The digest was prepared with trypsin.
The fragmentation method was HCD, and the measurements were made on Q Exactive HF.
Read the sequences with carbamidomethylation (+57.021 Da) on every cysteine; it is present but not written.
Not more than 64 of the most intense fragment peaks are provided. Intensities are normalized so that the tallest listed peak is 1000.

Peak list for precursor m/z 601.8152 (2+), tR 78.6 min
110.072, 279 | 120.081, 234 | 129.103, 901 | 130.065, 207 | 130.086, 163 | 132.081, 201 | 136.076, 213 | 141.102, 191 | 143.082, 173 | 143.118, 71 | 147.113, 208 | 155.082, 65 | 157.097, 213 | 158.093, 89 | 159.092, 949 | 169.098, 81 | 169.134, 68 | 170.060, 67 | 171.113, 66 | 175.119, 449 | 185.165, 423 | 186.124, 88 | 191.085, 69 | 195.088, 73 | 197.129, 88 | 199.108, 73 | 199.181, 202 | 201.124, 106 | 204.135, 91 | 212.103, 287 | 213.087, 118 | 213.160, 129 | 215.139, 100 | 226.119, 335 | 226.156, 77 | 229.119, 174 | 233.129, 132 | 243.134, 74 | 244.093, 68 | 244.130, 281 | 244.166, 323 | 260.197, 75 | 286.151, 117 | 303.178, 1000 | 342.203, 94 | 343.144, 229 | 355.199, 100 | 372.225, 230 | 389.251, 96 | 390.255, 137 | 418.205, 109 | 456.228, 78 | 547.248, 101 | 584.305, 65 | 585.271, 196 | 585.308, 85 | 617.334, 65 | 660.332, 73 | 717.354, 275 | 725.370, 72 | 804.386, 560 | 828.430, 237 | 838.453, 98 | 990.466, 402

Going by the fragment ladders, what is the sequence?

Precursor neutral mass is 1201.616 Da (m/z 601.8152, charge state 2+).

Here is the y series, read from the C-terminus and starting from water plus a proton (19.018):
y1 175.119: +156.101 = R
y2 303.178: +128.059 = Q
y3 418.205: +115.027 = D
y4 547.248: +129.043 = E
y5 660.332: +113.084 = L/I
y6 717.354: +57.022 = G
y7 804.386: +87.032 = S
y8 990.466: +186.080 = W
MH+ exceeds the last y ion by 212.16, corresponding to possibly L/I + V

The steps fix (212.16 Da)WSGLEDQR, where a mass stands for residues that they leave open. L = Leu or Ile.

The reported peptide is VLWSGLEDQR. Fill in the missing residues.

212.16: VL, 212.152 by calculation
Peptide mass: 1201.609 Da (calculated).

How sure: confident, 99%
Peak identities:
- 158.093: y1-NH3
- 159.092: imm(W)
- 175.119: y1
- 185.165: a2
- 213.160: b2
- 286.151: y2-NH3
- 303.178: y2
- 418.205: y3
- 547.248: y4
- 660.332: y5
- 717.354: y6
- 804.386: y7
- 990.466: y8